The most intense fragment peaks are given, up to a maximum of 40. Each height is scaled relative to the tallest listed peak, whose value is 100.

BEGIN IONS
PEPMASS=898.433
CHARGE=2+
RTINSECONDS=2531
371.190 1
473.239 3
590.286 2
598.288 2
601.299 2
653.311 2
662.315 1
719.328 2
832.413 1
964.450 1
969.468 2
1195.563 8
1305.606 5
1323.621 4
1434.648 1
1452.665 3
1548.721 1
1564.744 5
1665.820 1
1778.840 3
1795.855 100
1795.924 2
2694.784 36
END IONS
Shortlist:
* MVLEQPEHLETAADGR | 99%
Modifications: none | Chemical formula: C75H122N22O27S | Calculated mass: 1794.8570 Da | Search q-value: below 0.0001
Identified fragments:
m/z 371.190: internal-LEQ
m/z 473.239: b4
m/z 590.286: y6
m/z 598.288: y11++
m/z 601.299: b5
m/z 653.311: y12-H2O++
m/z 662.315: y12++
m/z 719.328: y7
m/z 832.413: y8
m/z 964.450: b8
m/z 969.468: y9
m/z 1195.563: y11
m/z 1305.606: y12-H2O
m/z 1323.621: y12
m/z 1434.648: y13-H2O
m/z 1452.665: y13
m/z 1548.721: y14-NH3
m/z 1795.855: parent

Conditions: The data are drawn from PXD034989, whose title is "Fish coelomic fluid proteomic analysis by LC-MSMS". Digest: trypsin. Which instrument? timsTOF Pro.